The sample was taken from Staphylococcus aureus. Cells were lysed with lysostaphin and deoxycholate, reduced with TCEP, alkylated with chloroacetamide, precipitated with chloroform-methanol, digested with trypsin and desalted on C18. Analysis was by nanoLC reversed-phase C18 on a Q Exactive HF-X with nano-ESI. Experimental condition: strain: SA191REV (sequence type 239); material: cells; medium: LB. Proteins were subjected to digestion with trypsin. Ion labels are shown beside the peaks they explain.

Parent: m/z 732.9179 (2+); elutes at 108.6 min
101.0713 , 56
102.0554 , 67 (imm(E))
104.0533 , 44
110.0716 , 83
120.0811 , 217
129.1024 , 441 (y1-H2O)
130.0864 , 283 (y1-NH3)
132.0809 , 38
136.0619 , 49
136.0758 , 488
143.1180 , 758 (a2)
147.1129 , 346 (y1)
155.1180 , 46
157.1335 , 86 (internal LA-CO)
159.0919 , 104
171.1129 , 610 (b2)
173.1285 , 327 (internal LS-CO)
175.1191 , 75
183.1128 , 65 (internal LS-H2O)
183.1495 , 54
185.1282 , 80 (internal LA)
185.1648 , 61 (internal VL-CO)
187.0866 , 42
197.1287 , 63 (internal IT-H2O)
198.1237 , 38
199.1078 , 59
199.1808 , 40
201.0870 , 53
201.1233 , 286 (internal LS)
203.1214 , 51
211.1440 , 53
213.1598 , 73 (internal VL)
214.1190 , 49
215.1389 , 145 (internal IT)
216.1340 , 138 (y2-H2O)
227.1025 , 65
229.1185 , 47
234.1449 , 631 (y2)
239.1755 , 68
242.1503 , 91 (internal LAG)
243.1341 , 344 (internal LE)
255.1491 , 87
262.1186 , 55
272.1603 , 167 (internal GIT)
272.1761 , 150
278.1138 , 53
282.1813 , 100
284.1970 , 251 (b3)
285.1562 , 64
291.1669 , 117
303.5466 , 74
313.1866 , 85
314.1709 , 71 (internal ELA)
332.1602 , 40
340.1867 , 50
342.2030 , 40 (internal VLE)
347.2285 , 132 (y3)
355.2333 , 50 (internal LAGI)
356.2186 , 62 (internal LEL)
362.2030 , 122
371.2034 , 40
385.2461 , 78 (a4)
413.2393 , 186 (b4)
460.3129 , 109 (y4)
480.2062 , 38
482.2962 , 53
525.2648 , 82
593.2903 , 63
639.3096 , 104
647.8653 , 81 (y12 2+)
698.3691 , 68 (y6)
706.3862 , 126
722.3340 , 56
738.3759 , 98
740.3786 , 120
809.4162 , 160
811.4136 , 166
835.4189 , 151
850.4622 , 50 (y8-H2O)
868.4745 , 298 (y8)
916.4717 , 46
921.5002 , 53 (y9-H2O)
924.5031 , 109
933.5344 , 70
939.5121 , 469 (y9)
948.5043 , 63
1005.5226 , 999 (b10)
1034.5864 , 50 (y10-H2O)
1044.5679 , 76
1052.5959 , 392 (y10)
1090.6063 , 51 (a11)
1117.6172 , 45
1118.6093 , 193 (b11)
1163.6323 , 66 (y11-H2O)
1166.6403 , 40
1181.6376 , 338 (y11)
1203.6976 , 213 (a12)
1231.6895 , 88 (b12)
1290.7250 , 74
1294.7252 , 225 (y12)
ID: AVLELAGITDILSK with a sodium ion in place of a proton (+21.982 Da) (unlocalised), probable
Protein match: Small ribosomal subunit protein uS5 (rpsE, P66578)
Protein positions: 113-126
Organism: Staphylococcus aureus
Measured neutral mass: 1463.821 Da